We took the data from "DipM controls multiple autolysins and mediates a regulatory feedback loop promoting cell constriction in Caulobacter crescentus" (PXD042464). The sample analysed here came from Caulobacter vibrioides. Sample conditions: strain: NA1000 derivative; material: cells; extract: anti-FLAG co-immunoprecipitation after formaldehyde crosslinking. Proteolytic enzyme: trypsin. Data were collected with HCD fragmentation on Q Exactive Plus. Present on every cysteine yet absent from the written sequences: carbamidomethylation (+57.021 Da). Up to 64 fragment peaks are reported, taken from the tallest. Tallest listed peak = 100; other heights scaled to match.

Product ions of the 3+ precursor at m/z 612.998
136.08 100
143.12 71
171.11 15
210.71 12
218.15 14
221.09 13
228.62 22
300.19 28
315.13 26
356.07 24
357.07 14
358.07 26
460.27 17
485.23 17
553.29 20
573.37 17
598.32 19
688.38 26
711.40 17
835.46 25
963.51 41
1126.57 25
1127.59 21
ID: AVAENIIYGAFDILEAK (0.99)
PTMs: none
Formula: C85H133N19O26
Monoisotopic mass: 1835.9669 Da
Matched intensity: 73%
Protein's organism: Caulobacter vibrioides
Observed mass: 1835.972 Da
Order taken from the database: A1-V2, A3-N5, G9-A10, L14-E15, A16-K17
Peak identities:
136.08 100 Y immonium
143.12 71 a(2)
171.11 15 b(2)
210.71 12 unknown
218.15 14 y(2)
221.09 13 int YG
228.62 22 unknown
300.19 28 unknown
315.13 26 int AEN
356.07 24 unknown
357.07 14 unknown
358.07 26 unknown
460.27 17 y(4)
485.23 17 b(5)
553.29 20 unknown
573.37 17 y(5)
598.32 19 b(6)
688.38 26 y(6)
711.40 17 b(7)
835.46 25 y(7)
963.51 41 y(9)
1126.57 25 y(10)
1127.59 21 unknown